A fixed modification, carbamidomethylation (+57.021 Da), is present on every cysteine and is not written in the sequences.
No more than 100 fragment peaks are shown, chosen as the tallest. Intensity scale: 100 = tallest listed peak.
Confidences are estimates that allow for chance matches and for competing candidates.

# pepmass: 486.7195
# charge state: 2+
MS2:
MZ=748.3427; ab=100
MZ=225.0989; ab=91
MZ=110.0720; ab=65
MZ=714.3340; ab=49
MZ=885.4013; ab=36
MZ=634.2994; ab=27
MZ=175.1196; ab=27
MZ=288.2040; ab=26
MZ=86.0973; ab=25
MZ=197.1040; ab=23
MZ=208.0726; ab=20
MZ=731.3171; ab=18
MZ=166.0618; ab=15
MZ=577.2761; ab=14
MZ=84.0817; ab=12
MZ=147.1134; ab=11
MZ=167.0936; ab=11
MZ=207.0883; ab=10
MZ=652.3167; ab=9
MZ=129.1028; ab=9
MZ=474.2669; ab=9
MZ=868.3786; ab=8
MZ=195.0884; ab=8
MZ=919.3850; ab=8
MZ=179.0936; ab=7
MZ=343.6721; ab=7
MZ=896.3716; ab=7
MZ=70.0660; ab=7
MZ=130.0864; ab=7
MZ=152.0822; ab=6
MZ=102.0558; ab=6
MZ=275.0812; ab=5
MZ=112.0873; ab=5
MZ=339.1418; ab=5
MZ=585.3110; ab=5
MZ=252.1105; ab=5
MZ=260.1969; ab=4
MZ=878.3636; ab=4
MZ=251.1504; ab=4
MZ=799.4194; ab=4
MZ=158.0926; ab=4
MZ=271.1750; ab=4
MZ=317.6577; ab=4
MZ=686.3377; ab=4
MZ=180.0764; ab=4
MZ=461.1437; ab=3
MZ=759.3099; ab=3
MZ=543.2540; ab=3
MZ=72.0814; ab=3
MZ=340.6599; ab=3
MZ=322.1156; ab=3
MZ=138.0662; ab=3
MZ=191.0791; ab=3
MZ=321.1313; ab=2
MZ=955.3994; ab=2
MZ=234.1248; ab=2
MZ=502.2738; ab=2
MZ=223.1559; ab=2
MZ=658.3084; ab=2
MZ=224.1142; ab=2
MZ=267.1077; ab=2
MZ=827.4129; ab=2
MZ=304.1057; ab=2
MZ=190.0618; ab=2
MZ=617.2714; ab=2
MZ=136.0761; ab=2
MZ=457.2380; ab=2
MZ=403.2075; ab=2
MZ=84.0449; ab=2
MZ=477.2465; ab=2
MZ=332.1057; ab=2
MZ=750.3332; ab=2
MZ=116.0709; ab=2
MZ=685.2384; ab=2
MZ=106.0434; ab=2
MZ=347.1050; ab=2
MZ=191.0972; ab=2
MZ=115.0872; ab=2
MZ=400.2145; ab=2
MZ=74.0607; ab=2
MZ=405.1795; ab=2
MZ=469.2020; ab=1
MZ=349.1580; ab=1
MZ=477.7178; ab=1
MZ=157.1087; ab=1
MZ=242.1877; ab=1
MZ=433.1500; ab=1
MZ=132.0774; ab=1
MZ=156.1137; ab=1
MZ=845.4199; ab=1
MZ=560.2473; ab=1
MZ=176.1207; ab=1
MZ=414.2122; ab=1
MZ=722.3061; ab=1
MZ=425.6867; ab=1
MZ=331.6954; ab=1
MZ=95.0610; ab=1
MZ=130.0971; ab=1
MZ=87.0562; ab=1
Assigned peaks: 175.1196: y(1) +R; 288.2040: y(2) +L; 474.2669: y(4) +GE; 634.2994: y(5) +C; 748.3427: y(6) +N; 885.4013: y(7) +H; 225.0989: b(2) +SH; 339.1418: b(3) +N; 685.2384: b(6) +CGE; 157.1087: y(1)-H2O; 158.0926: y(1)-NH3; 271.1750: y(2)-NH3; 457.2380: y(4)-NH3; 617.2714: y(5)-NH3; 731.3171: y(6)-NH3; 868.3786: y(7)-NH3; 207.0883: b(2)-H2O; 321.1313: b(3)-H2O; 322.1156: b(3)-NH3; 197.1040: a(2); 477.7178: parent-H2O^2; 224.1142: int. HN-CO; 252.1105: int. HN; 275.0812: int. NC; 332.1057: int. NCG; 347.1050: int. CGE; 461.1437: int. NCGE; 84.0449: Imm-E-H2O; 86.0973: Imm-L/I; 87.0562: Imm-N; 102.0558: Imm-E; 110.0720: Imm-H; 112.0873: Imm-R-NH3; 176.1207: y(1) 13C
Proposed sequence: SHNCGELR (prob. 0.99)
Mods: only the fixed ones
Calculated monoisotopic mass: 971.4243 Da
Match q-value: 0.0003
Protein: Aspartate--tRNA ligase (aspS, A0ABY3Z2Y7)
Location: 6-13
Protein's organism: Streptomyces rimosus
Stretches of unproven order: G5-E6

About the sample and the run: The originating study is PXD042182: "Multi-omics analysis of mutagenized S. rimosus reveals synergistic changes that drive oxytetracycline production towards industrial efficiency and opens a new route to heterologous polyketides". The sample was prepared from Streptomyces rimosus subsp. rimosus. Conditions of this sample: material: cells. Protein cleavage by trypsin. The instrument used was Q Exactive HF. Fragments with a clear isotope pattern were recalculated as singly charged ions.